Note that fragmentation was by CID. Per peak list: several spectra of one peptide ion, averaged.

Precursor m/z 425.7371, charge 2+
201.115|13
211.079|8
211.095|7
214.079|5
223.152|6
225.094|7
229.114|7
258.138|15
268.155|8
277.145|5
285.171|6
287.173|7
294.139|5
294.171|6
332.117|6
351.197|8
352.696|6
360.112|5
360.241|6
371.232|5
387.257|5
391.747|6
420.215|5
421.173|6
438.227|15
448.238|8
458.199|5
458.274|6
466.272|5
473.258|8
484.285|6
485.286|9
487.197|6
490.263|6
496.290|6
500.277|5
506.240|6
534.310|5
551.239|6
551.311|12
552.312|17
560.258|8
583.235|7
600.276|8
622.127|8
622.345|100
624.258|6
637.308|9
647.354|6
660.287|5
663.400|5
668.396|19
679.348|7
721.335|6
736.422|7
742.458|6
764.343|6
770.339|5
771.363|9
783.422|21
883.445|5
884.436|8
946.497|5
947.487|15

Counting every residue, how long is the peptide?
Residues: 8.

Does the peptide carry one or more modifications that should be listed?
Nope.

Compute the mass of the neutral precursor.
Applying (m/z − 1.00728) × 2 yields 849.460 Da.

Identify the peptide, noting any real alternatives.
DLALSGFK
ID confidence: 0.99
Alternatives: none close

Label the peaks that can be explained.
622.345,y6
258.138,internal LSG
438.227,y4
551.311,y5
351.197,y3
229.114,b2
294.171,y2
277.145,y2-NH3
420.215,y4-H2O

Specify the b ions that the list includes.
b2.

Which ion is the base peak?
The annotation at m/z 622.345 is y6, which stands for the last 6 residues (ALSGFK), charge 1+.

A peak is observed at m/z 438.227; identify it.
m/z 438.227 is due to y4, that is, the last 4 residues (SGFK), charge 1+.

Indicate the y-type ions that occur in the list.
y2, y3, y4, y5 and y6.